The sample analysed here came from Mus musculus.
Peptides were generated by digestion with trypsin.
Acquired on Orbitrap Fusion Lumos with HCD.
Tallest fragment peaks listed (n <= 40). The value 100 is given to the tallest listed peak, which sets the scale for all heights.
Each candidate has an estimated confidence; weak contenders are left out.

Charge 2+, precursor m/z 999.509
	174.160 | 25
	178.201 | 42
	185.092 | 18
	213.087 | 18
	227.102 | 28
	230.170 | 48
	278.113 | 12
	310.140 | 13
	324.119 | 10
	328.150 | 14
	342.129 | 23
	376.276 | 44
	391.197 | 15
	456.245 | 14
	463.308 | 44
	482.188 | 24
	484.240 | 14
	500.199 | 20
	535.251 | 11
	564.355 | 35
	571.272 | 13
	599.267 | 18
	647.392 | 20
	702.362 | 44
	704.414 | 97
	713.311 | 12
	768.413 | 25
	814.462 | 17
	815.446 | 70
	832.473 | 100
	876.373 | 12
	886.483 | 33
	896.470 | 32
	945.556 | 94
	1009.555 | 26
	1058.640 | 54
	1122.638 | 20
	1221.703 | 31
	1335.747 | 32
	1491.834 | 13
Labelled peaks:
mz,ion
832.47,y6-CH4SO
704.41,y5-CH4SO
945.56,y7-CH4SO
1058.64,y8-CH4SO
230.17,cleaved tag
376.28,y1
463.31,y2
564.36,y3
1335.75,y10-CH4SO
896.47,y6
1221.70,y9-CH4SO
1009.56,y7
768.41,y5
482.19,b5-H2O
342.13,b3
647.39,y4-CH4SO
500.20,b5
1122.64,y8
599.27,b6
213.09,b2
185.09,a2
391.20,NYL internal
328.15,PET internal
484.24,PETGV internal
310.14,PET-H2O internal
571.27,a6
1491.83,y12-CH4SO
876.37,b8
713.31,b7
324.12,b3-H2O
Peptide candidates: {"DPETGVNYLIQGM(ox)TSK(tmt)": "high"}
PTMs: oxidation on M13 and a TMT 6/10/11-plex tag on K16; Theoretical neutral mass: 1996.9978 Da; Explained intensity: 76%; Cleavages seen: 12 of 15; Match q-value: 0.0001; Source protein: Peroxisomal coenzyme A diphosphatase NUDT7 (Nudt7, Q99P30); Residues: 179-194; Precursor neutral mass: 1997.003 Da; Residues the ladder does not order: D1-P2, T4-G5, G12-M13